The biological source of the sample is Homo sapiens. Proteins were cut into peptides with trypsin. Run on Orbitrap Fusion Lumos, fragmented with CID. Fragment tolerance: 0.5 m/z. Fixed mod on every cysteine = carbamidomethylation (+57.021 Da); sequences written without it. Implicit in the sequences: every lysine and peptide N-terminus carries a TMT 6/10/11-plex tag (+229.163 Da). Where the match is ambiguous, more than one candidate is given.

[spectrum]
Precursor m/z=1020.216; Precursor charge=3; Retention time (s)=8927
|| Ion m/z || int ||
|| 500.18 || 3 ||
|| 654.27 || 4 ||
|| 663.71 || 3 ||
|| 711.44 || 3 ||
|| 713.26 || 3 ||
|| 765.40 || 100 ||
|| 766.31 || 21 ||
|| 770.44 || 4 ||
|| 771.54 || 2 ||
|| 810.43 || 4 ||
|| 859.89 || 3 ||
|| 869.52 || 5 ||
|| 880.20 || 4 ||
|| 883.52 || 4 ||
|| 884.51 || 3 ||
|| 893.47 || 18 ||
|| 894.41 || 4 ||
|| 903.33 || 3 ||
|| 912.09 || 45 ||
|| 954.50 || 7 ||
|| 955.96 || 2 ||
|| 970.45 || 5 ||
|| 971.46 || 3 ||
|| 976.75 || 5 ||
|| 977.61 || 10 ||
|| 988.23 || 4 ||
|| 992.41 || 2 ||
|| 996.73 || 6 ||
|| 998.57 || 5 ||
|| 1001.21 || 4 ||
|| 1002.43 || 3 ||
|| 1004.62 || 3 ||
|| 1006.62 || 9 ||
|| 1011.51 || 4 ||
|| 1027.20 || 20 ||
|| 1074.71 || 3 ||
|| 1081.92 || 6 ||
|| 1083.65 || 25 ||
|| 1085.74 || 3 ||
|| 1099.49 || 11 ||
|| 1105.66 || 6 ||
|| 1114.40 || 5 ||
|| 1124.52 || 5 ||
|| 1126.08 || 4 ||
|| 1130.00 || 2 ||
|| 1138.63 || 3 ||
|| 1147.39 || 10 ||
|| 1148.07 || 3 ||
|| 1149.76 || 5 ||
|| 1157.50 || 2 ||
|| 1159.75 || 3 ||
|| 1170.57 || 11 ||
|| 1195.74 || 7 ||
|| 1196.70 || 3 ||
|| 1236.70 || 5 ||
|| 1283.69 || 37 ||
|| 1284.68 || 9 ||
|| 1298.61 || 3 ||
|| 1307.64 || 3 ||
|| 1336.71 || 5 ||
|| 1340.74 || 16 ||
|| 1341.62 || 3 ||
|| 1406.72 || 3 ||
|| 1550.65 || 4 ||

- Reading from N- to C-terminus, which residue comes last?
  Arginine [R].

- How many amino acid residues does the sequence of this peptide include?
  Residues: 28.

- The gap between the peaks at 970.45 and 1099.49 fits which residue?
  Gap 129.04: glutamate (E), residue mass 129.04.

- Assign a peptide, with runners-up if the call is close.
  GPVDLSATEALGPLSNAMVLQPPAPMPR
Match probability: 0.99

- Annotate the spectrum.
  500.18  y4
711.44  b5
765.40  y7
766.31  y7 13C
770.44  a6
859.89  y16^2
869.52  b7
893.47  y8
894.41  y8 13C
912.09  b17^2
970.45  b8
971.46  b8 13C
977.61  b18^2
1006.62  y9
1027.20  b19^2
1083.65  b20^2
1099.49  b9
1105.66  y10
1138.63  b21-H2O^2
1147.39  b21^2
1170.57  b10
1236.70  y11
1283.69  b11
1284.68  b11 13C
1307.64  y12
1340.74  b12
1341.62  b12 13C

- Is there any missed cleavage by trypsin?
  None present.